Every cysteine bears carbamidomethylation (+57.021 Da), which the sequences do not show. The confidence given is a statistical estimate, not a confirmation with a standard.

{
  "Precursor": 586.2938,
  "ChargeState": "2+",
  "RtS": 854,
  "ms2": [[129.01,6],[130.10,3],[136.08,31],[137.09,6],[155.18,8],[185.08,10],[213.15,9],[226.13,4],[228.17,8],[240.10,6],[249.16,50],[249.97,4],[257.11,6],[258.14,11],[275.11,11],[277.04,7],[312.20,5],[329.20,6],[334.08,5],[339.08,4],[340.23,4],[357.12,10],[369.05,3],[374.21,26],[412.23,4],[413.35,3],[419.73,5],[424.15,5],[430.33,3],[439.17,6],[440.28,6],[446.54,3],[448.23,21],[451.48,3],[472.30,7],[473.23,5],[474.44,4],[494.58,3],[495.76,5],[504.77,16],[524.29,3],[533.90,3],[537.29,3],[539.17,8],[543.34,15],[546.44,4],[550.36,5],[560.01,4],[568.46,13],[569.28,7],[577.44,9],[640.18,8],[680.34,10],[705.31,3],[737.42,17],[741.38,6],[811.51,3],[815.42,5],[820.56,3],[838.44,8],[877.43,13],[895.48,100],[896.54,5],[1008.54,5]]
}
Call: YIGTGHADTTK[Label:13C(6)15N(2)] - high, 99%
Modifications: a heavy SILAC label on K11 | Formula: C44[13C]6H78N12[15N]2O18 | Bond coverage: 9 of 10 | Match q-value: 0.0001 | Precursor neutral mass: 1170.573 Da
Explained peaks:
155.18	y1
249.16	a2
340.23	y3-17
357.12	y3
419.73	y8^2
448.23	y9^2
472.30	y4
504.77	y10^2
543.34	y5
577.44	p-18^2
680.34	y6
737.42	y7
815.42	b8
838.44	y8
877.43	y9-18
895.48	y9
896.54	y9+i
1008.54	y10

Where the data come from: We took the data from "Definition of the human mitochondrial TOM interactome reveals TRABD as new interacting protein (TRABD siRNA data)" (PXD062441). Taxon: Homo sapiens. Sample details: strain: HEK293 Flp-In T-REx; material: whole cell lysate; medium: SILAC DMEM high glucose with 10% dialyzed FBS; time: 72 h after siRNA transfection; silac mix: TRABD siRNA versus non-targeting siRNA. Protease for the digest: trypsin. Mass spectrometer: Orbitrap Ascend. Fragmentation method: HCD. The fragment scans are low resolution (about ±0.5 m/z).